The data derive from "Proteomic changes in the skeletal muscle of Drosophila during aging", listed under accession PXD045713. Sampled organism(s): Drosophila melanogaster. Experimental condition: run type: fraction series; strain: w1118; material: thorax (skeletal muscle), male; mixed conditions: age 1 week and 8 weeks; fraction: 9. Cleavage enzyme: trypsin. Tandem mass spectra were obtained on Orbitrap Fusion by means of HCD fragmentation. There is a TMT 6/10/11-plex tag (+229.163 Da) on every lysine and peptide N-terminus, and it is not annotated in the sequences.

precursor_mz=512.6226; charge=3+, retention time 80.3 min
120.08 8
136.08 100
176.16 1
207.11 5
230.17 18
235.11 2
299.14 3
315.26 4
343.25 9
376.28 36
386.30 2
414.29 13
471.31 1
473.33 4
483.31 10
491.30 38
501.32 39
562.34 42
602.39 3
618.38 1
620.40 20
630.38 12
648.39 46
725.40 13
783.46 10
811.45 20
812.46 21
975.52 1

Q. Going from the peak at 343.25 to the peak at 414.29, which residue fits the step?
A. The spacing of 71.04 matches alanine (A), whose residue mass is 71.04.

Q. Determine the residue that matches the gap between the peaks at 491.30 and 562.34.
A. The interval measures 71.04 and matches alanine (A), residue mass 71.04.

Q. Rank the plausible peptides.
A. LASFYYADK
Confidence: 0.99

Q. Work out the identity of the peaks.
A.
* 120.08 = imm. F
* 136.08 = imm. Y
* 207.11 = int(SF-CO)
* 230.17 = cleaved tag
* 235.11 = int(SF)
* 315.26 = a1
* 343.25 = b1
* 376.28 = y1
* 386.30 = a2
* 414.29 = b2
* 473.33 = a3
* 483.31 = b3-H2O
* 491.30 = y2
* 501.32 = b3
* 562.34 = y3
* 620.40 = a4
* 630.38 = b4-H2O
* 648.39 = b4
* 725.40 = y4
* 783.46 = a5
* 811.45 = b5
* 812.46 = b5 isotope